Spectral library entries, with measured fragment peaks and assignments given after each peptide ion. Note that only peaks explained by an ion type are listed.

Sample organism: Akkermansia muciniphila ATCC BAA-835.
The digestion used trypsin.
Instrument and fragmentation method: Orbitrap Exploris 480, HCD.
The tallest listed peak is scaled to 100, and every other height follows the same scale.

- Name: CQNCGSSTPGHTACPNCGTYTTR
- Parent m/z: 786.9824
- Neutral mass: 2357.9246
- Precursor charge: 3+
peak	Peak m/z	Rel. Int.	annotation
1	110.07	13	H immonium
2	175.12	14	y1
3	204.08	11	a2
4	215.05	29	b2-NH3
5	218.06	15	int(NC)
6	232.07	60	b2
7	329.09	9	b3-NH3
8	346.12	13	b3
9	449.13	8	b4
10	506.73	11	y9++
11	567.23	10	int(PGHTAC)
12	698.35	12	y6
13	703.80	11	y13-H2O++
14	704.29	7	y13-NH3++
15	712.80	9	y13++
16	741.32	9	y14++
17	780.84	22	y15-H2O++
18	789.84	100	y15++
19	801.36	15	y7
20	840.37	16	y16++
21	883.89	13	y17++
22	927.40	15	y18++
23	946.90	12	y19-H2O++
24	955.91	43	y19++
25	998.90	7	y20-NH3++
26	1007.42	33	y20++
27	1012.45	44	y9
28	1055.44	15	y21-H2O++
29	1055.93	22	y21-NH3++
30	1064.44	48	y21++
31	1115.47	26	y10
32	1186.49	28	y11
33	1287.55	32	y12
34	1578.70	18	y15
How sure: 99%

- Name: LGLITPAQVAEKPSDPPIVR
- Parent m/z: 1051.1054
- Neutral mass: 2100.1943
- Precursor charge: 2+
peak	Peak m/z	Rel. Int.	annotation
1	175.12	4	y1
2	284.20	8	b3
3	297.16	3	int(PAQ)
4	369.29	2	a4
5	385.24	5	int(GLIT)
6	396.23	2	int(PAQV)
7	397.28	2	b4
8	480.32	3	b5-H2O
9	498.33	4	b5
10	581.38	100	y5
11	596.31	2	int(PAQVAE)
12	794.47	2	b8
13	802.44	12	y15++
14	852.98	5	y16++
15	853.47	7	y16++ isotope
16	880.49	11	y8
17	893.54	3	b9
18	1008.59	5	y9
19	1042.58	3	parent-NH3++
20	1093.62	2	b11
21	1137.62	2	y10
22	1221.73	2	b12
23	1307.75	3	y12
24	1435.80	2	y13
25	1520.84	18	b15
26	1603.88	10	y15
How sure: 99%

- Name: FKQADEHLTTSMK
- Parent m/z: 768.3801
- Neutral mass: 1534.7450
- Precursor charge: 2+
peak	Peak m/z	Rel. Int.	annotation
1	120.08	9	F immonium
2	129.10	100	y1-H2O
3	130.09	7	y1-NH3
4	147.11	12	y1
5	259.14	5	b2-NH3
6	276.17	38	b2
7	278.15	8	y2
8	365.18	13	y3
9	386.22	4	b3-H2O
10	404.23	28	b3
11	466.23	12	y4
12	475.27	6	b4
13	566.77	3	y10++
14	567.28	22	y5
15	577.28	3	b10-H2O++
16	590.29	11	b5
17	620.80	7	b11-H2O++
18	621.29	3	b11-NH3++
19	621.79	21	y11-H2O++
20	622.29	32	y11-NH3++
21	629.81	6	b11++
22	630.80	18	y11++
23	680.36	14	y6
24	686.32	5	b12-H2O++
25	694.85	35	y12++
26	719.33	4	b6
27	759.37	16	parent-H2O++
28	817.43	17	y7
29	856.40	7	b7
30	928.46	4	y8-H2O
31	941.48	3	a8
32	946.47	23	y8
33	969.48	11	b8
34	1061.49	25	y9
35	1070.52	6	b9
36	1114.51	5	y10-H2O
37	1132.53	59	y10
38	1153.57	3	b10-H2O
39	1171.57	4	b10
40	1240.60	3	b11-H2O
41	1242.58	9	y11-H2O
42	1243.56	28	y11-NH3
43	1260.59	57	y11
44	1389.66	5	b12
How sure: 99%

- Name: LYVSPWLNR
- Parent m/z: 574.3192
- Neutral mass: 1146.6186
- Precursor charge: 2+
peak	Peak m/z	Rel. Int.	annotation
1	136.08	47	Y immonium
2	159.09	5	W immonium
3	175.12	11	y1
4	187.11	7	int(VS)
5	235.14	5	int(YV-CO)
6	249.16	78	a2
7	263.14	3	int(YV)
8	277.15	58	b2
9	284.14	2	int(PW)
10	289.16	3	y2
11	343.19	19	y5++
12	350.17	5	int(YVS)
13	376.23	5	b3
14	386.71	5	y6++
15	402.24	5	y3
16	445.25	3	b4-H2O
17	463.25	3	b4
18	588.33	9	y4
19	668.35	5	y5-NH3
20	685.38	69	y5
21	754.40	3	y6-H2O
22	755.39	3	y6-NH3
23	772.41	94	y6
24	853.46	2	y7-H2O
25	854.46	4	y7-NH3
26	871.48	100	y7
27	1034.54	16	y8
How sure: 99%